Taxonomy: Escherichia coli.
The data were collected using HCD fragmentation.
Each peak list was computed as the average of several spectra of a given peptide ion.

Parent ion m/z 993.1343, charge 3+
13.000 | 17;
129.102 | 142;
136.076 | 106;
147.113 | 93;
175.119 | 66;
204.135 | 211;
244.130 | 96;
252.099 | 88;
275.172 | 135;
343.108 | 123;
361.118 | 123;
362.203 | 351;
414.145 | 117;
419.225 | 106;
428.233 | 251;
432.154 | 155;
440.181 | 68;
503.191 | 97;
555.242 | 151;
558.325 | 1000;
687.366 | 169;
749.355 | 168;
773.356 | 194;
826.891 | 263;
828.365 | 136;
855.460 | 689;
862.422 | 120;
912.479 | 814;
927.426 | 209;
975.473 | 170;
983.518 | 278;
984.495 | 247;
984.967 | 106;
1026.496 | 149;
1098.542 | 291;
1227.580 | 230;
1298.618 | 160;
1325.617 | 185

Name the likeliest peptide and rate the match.
LSGMYEFVVNNAPEQAEDAGPAEPVSAGK 99%

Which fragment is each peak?
y1 147.113, y2 204.135, y3 275.172, y4 362.203, y6 558.325, y7 687.366, y9 855.460, y9++ 428.233, y10 912.479, y11 983.518, y12 1098.542, y13 1227.580, y14 1298.618, y17++ 826.891, b7 828.365, b8 927.426, b9 1026.496, b12 1325.617, y1-H2O 129.102, y9-H2O++ 419.225, internal-YEF 440.181, internal-PEQAE 555.242, Imm-Y 136.076

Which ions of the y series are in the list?
y1, y2, y3, y4, y6, y7, y9, y10, y11, y12, y13, y14 and y17.